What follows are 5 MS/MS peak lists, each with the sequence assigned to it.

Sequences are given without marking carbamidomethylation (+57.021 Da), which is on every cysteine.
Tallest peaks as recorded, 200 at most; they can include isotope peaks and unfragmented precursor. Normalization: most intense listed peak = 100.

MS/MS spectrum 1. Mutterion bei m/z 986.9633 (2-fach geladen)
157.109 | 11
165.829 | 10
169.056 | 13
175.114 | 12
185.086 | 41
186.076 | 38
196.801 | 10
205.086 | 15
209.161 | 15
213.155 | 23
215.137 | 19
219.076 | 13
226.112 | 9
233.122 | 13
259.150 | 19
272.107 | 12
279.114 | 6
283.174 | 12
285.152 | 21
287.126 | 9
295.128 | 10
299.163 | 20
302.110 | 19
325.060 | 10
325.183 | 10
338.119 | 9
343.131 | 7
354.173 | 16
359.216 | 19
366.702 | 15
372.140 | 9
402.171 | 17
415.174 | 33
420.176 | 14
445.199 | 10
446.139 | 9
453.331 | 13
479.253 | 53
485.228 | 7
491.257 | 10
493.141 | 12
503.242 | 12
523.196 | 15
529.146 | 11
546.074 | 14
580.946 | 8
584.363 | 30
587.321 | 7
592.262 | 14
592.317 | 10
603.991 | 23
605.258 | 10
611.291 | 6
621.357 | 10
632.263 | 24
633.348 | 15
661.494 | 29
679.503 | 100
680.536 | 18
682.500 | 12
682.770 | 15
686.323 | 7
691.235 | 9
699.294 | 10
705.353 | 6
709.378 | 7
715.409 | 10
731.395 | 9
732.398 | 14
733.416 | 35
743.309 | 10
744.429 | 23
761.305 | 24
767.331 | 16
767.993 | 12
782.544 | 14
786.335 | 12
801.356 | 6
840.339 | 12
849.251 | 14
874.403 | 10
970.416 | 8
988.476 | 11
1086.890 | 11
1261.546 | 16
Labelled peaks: y1 = 175.114, y4 = 503.242, y5 = 632.263, y6 = 761.305, y7 = 874.403, y13++ = 801.356, b2 = 186.076, b3 = 285.152, y3-NH3 = 415.174, y6-H2O = 743.309, y8-NH3 = 970.416, y8-H2O++ = 485.228, b2-NH3 = 169.056, b4-H2O = 354.173
Candidate: NAVSFGHSWILEEAPCR
Posterior probability: 0.90

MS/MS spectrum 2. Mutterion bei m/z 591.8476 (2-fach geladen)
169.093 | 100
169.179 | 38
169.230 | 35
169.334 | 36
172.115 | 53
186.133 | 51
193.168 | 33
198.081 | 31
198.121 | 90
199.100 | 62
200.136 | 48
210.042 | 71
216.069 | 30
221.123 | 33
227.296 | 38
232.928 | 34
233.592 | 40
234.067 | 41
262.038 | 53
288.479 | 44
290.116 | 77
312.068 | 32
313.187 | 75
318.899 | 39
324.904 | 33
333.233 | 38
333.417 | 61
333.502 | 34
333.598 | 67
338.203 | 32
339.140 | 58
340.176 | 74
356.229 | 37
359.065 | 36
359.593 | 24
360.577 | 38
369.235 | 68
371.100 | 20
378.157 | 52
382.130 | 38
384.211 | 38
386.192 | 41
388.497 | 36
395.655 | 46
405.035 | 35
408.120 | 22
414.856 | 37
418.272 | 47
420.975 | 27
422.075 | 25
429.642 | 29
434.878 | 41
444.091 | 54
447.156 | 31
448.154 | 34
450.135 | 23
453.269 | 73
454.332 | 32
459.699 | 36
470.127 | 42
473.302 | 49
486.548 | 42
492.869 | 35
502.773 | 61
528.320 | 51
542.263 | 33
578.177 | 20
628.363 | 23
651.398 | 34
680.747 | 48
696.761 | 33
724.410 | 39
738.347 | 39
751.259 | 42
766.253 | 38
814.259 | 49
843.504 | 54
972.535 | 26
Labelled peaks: y4 = 418.272, y8 = 843.504, y9 = 972.535, b3 = 340.176, b4 = 453.269, y5-H2O = 528.320
Candidate: IPEIIAQAISK
Posterior probability: 0.90

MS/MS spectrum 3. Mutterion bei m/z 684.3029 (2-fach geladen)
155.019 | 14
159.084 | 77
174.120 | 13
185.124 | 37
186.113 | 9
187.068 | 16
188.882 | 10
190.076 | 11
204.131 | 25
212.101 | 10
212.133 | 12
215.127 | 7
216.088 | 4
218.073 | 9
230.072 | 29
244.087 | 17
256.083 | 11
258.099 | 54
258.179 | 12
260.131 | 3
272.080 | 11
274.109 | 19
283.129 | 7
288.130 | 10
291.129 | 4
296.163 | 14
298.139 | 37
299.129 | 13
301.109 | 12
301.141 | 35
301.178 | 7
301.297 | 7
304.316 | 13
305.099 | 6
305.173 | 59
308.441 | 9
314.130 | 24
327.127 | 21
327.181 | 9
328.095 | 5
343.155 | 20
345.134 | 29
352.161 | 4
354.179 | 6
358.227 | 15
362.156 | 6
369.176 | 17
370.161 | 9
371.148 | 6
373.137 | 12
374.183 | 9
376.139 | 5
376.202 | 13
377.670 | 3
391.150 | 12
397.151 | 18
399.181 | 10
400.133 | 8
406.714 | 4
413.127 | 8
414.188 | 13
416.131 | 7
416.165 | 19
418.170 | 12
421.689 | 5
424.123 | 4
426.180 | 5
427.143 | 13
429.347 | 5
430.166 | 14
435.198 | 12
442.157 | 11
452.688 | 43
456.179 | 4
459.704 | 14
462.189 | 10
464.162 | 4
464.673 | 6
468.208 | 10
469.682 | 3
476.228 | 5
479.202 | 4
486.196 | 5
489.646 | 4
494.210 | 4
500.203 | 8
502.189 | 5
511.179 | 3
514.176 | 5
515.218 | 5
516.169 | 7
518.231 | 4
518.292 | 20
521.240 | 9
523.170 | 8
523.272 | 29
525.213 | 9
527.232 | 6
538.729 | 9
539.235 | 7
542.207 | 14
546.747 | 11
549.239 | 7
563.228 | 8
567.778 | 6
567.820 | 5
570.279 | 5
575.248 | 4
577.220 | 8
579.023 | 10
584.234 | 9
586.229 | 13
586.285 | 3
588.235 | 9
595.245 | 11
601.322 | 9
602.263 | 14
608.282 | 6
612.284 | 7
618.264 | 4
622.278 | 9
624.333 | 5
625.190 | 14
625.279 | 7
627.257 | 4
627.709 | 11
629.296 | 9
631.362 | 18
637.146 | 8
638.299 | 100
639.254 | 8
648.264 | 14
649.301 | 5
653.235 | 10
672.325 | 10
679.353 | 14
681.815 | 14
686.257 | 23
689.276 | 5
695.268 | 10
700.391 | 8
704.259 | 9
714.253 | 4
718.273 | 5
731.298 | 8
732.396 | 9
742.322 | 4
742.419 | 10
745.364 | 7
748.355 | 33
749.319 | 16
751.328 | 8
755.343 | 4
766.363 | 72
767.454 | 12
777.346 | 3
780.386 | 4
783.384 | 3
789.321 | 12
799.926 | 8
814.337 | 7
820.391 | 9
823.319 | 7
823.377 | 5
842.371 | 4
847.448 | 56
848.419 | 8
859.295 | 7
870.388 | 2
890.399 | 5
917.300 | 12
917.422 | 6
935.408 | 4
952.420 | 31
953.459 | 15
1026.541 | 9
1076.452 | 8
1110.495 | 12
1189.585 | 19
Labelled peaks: y2 = 204.131, y3 = 305.173, y4 = 376.202, y5 = 523.272, y6 = 638.299, y7 = 766.363, y8 = 952.420, y9++ = 527.232, y10 = 1110.495, b3 = 258.099, b5 = 416.165, y7-H2O = 748.355, y7-NH3 = 749.319, y8-NH3 = 935.408, y8-NH3++ = 468.208, y9-H2O++ = 518.231, y10-H2O++ = 546.747, b6-H2O = 584.234, internal ADG = 244.087, internal ADGT = 345.134, internal QDF = 391.150, internal WQD = 430.166, internal QDFA = 462.189, internal WQDF = 577.220
Candidate: AADGTWQDFATGK
Posterior probability: 0.99

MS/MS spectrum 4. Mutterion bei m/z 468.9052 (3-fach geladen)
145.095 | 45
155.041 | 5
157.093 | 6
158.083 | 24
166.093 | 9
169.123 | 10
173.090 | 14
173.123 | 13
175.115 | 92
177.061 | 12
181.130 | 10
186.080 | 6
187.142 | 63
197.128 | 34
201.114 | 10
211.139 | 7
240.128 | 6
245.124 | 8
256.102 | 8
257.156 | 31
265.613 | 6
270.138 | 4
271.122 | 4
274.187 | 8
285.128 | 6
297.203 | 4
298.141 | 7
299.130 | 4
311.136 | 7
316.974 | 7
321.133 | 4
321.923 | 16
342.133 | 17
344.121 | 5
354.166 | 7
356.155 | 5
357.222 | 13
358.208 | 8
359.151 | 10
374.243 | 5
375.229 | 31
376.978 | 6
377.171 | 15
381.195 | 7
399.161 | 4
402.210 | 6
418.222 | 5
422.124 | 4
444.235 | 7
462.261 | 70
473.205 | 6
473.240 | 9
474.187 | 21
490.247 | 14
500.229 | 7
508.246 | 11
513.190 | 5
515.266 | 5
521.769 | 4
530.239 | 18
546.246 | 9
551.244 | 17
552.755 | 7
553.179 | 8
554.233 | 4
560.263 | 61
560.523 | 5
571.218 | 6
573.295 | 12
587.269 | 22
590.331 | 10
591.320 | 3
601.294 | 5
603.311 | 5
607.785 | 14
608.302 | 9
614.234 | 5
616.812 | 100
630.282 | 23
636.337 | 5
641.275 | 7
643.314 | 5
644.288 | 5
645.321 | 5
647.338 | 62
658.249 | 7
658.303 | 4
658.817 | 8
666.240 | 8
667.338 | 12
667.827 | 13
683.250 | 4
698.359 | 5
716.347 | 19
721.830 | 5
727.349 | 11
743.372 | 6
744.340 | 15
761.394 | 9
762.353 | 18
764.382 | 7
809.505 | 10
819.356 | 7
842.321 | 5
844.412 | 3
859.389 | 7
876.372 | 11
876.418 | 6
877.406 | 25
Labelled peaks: y1 = 175.115, y2 = 274.187, y3 = 375.229, y4 = 462.261, y5 = 590.331, y6 = 647.338, y7 = 761.394, y7++ = 381.195, y8 = 876.418, y10++ = 560.263, y11++ = 616.812, y12++ = 667.338, b2 = 173.090, y2-NH3 = 257.156, y3-H2O = 357.222, y3-NH3 = 358.208, y5-NH3 = 573.295, y7-H2O = 743.372, y7-NH3 = 744.340, y8-NH3 = 859.389, y9-NH3++ = 508.246, y11-NH3++ = 608.302, y12-NH3++ = 658.817, a2 = 145.095, internal SRDN = 473.205
Candidate: ATISRDNGQSTVR
Posterior probability: 0.99

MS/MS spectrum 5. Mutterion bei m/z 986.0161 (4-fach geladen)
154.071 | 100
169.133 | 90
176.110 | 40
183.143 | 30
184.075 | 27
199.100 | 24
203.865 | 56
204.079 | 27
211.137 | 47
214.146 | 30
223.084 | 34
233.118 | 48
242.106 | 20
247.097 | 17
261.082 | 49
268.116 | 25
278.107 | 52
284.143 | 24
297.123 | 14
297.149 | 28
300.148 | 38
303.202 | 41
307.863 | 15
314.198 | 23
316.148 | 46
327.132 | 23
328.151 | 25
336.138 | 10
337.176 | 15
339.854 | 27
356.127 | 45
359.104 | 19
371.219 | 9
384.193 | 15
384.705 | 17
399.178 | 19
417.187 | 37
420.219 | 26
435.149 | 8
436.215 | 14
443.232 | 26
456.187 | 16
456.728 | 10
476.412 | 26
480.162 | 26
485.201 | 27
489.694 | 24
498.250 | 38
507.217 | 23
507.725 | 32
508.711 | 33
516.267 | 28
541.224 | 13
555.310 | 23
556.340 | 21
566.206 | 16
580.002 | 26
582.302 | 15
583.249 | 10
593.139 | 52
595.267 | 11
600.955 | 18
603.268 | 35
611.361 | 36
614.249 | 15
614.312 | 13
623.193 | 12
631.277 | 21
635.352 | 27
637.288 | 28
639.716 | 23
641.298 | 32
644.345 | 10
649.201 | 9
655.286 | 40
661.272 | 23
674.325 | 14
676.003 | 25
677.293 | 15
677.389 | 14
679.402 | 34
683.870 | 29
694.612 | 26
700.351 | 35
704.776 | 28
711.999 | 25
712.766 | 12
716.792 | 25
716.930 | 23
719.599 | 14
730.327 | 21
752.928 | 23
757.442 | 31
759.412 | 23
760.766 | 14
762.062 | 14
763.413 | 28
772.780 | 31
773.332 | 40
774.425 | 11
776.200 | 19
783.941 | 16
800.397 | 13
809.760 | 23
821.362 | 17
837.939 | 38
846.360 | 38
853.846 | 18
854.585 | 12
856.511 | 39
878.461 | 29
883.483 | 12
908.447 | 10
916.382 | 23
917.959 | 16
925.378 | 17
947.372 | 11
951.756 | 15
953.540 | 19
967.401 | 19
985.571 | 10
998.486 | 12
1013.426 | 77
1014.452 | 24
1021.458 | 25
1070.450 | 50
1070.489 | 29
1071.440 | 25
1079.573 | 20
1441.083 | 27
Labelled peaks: y5 = 655.286, y5++ = 328.151, y8 = 916.382, y9 = 1013.426, y9++ = 507.217, y10 = 1070.489, y15++ = 821.362, b3 = 316.148, b4 = 417.187, b5 = 516.267, b7 = 757.442, b8 = 856.511, b9 = 953.540, b11++ = 555.310, b17++ = 917.959, y5-H2O = 637.288, y11-H2O++ = 583.249, b4-H2O = 399.178, b5-H2O = 498.250
Candidate: SIDTVIKVPGVTLYYQGLRVPFTLPLGPSSSSYETR
Posterior probability: 0.90

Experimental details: The origin of the sample is Gallus gallus. Laying hens under chronic cyclic heat stress were raised at low or high stocking density and fed diets with 0, 74 or 148 g/kg germinated paddy rice in a 2 × 3 factorial design. Serum was sampled at 0, 7 and 14 weeks and analysed by shotgun proteomics to find proteins responding to density and diet. Enzyme: trypsin.